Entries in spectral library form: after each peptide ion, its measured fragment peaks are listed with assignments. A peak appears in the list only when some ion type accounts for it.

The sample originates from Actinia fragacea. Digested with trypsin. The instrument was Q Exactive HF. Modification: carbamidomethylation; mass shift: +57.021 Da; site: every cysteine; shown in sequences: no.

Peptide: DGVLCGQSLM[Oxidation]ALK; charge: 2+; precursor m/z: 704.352
129.102	6	y1-H2O
130.086	7	y1-NH3
133.043	6	C(cam) immonium
147.112	16	y1
173.055	16	b2
218.059	3	int CG
244.129	35	a3
246.127	5	int LC-CO
260.196	6	y2
272.123	100	b3
274.121	12	int LC
331.233	10	y3
346.117	7	int CGQ
385.207	11	b4
414.269	6	y4-CH4SO
419.194	3	int SLM[Oxidation]A
478.269	10	y4
503.245	4	y9-H2O++
503.740	3	y9-NH3++
512.250	9	y9++
517.245	3	a5
527.354	3	y5-CH4SO
545.238	3	b5
568.792	4	y10++
591.351	6	y5
614.385	9	y6-CH4SO
678.384	18	y6
742.442	4	y7-CH4SO
789.411	3	y7-NH3
799.465	29	y8-CH4SO
806.442	7	y7
846.433	2	y8-NH3
863.463	65	y8
959.495	40	y9-CH4SO
1005.479	2	y9-H2O
1006.470	5	y9-NH3
1023.493	52	y9
1072.580	21	y10-CH4SO
1136.578	25	y10
Assignment confidence: secure